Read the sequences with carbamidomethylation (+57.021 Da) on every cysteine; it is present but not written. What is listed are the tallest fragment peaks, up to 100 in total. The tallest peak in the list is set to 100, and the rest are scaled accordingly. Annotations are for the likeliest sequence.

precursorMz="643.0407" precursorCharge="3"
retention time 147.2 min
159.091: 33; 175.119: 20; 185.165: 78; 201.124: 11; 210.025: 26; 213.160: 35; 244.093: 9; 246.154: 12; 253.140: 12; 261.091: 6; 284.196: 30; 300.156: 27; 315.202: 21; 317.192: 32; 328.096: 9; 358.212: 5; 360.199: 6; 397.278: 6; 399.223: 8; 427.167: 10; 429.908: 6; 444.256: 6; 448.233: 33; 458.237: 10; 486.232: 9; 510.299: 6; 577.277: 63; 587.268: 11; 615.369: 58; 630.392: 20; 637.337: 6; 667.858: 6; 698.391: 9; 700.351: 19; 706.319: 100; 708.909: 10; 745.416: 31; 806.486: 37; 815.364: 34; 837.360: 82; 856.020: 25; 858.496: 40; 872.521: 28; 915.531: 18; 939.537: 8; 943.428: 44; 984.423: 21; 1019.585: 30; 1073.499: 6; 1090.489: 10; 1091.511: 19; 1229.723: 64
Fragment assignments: {"185.165": "a2", "1229.723": "y12", "615.369": "y12^2", "213.160": "b2", "159.091": "imm(W)", "1019.585": "y10", "872.521": "y9", "300.156": "internal LGE", "315.202": "y3", "201.124": "y2-NH3", "486.232": "internal GELW", "698.391": "b6", "399.223": "b4", "510.299": "y10^2", "358.212": "internal PLF"}
Best match: VLGELWPLFGGTLTKPAK
Confidence: fairly high, 90%
Modifications: none
Monoisotopic mass: 1926.0979 Da
Precursor mass error: +1.2 ppm
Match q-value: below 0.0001
Precursor neutral mass: 1926.100 Da
Likely also present: KLDDDLDQFMEEMAAR (3+), giving y1 175.119, y2 246.154, y3 317.192, y4 448.233, y5 577.277, b5 587.268, b6 700.351, y6 706.319, y7 837.360, y8 984.423

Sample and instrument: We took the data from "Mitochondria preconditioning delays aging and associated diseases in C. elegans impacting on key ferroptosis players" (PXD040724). In terms of species, the sample is from Caenorhabditis elegans. Sample details: material: whole worms; extract: tryptic digest of worm lysate. Proteins were proteolysed with trypsin. Mass spectrometer used: Q Exactive.